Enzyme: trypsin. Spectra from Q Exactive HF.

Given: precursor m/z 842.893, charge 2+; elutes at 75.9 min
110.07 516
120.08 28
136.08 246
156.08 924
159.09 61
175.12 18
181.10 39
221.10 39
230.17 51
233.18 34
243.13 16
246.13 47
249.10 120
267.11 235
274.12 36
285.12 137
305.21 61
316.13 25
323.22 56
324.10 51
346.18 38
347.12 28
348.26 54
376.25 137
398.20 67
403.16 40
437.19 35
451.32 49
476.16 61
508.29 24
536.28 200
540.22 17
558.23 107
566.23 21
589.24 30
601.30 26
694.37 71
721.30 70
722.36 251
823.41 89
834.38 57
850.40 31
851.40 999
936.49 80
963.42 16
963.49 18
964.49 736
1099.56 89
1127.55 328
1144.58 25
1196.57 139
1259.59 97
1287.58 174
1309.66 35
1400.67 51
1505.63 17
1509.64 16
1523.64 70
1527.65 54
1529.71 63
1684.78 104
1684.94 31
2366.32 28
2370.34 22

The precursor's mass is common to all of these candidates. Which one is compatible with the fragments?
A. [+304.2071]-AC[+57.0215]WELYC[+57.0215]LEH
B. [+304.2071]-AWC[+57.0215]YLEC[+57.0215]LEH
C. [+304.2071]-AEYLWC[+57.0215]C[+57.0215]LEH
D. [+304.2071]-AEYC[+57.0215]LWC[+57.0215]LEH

It's A: [+304.2071]-AC[+57.0215]WELYC[+57.0215]LEH. How many b and y ions does each candidate match? 16 for A, 11 for B, 9 for C and 9 for D.

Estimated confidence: 0.99
Assigned peaks:
| m/z | ion |
|---|---|
| 156.08 | y1 |
| 285.12 | y2 |
| 398.20 | y3 |
| 558.23 | y4 |
| 721.30 | y5 |
| 834.38 | y6 |
| 963.42 | y7 |
| 376.25 | b1 |
| 536.28 | b2 |
| 722.36 | b3 |
| 851.40 | b4 |
| 964.49 | b5 |
| 1127.55 | b6 |
| 1287.58 | b7 |
| 1400.67 | b8 |
| 1529.71 | b9 |
| 267.11 | y2-18 |
| 540.22 | y4-18 |
| 348.26 | a1 |
| 508.29 | a2 |
| 694.37 | a3 |
| 823.41 | a4 |
| 936.49 | a5 |
| 1099.56 | a6 |
| 1259.59 | a7 |
| 1684.78 | p |
| 243.13 | internal EL |
| 246.13 | internal C[+57.0215]L-28 |
| 274.12 | internal C[+57.0215]L |
| 316.13 | internal WE |
| 324.10 | internal YC[+57.0215] |
| 347.12 | internal C[+57.0215]W |
| 403.16 | internal C[+57.0215]LE |
| 437.19 | internal LYC[+57.0215] |
| 476.16 | internal C[+57.0215]WE |
| 566.23 | internal ELYC[+57.0215] |
| 589.24 | internal C[+57.0215]WEL |
| 110.07 | imm H |
| 136.08 | imm Y |
| 159.09 | imm W |
| 305.21 | cleaved tag |